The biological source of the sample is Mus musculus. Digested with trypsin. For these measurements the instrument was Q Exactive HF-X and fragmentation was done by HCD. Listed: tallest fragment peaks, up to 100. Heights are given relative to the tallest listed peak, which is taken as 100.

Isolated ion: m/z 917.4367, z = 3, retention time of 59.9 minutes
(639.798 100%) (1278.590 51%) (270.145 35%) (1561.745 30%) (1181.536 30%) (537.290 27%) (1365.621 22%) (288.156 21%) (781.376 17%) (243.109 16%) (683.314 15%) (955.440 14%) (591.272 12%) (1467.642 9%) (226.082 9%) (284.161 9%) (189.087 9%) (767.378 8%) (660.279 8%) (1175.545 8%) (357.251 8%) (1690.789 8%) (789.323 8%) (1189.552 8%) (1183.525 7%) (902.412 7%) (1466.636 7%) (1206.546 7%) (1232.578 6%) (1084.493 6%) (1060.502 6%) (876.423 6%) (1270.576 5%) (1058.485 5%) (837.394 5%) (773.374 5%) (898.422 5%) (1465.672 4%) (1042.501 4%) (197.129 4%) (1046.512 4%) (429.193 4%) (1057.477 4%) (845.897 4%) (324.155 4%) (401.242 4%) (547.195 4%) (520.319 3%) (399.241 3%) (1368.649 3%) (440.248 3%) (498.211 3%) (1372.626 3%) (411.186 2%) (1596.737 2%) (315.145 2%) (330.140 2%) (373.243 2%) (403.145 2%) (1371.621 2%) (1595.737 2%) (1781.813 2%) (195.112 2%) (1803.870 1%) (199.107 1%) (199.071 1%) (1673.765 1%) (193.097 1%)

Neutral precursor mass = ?
The m/z less the proton mass (1.00728), all multiplied by 3, is 2749.288 Da.

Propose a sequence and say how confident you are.
TSVLGSSEDAIEPVSPPEGMTEPGHAR
Probability: 0.99

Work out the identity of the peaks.
b2 189.087 | int PP 195.112 | int PV 197.129 | b3-H2O 270.145 | int PVS 284.161 | b3 288.156 | int PPE 324.155 | a4 373.243 | b4 401.242 | int SEDA 403.145 | int SPPE 411.186 | b5-H2O 440.248 | y5 537.290 | y11^2 591.272 | y12^2 639.798 | y13^2 683.314 | y7 767.378 | y15^2 781.376 | y16^2 845.897 | y8 898.422 | y9 955.440 | b11-H2O 1042.501 | y10 1084.493 | y23^2 1175.545 | y11 1181.536 | b12 1189.552 | y12 1278.590 | y13 1365.621 | y15 1561.745 | y16-NH3 1673.765 | y16 1690.789 | y17 1803.870

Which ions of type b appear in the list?
b2, b3, b4 and b12.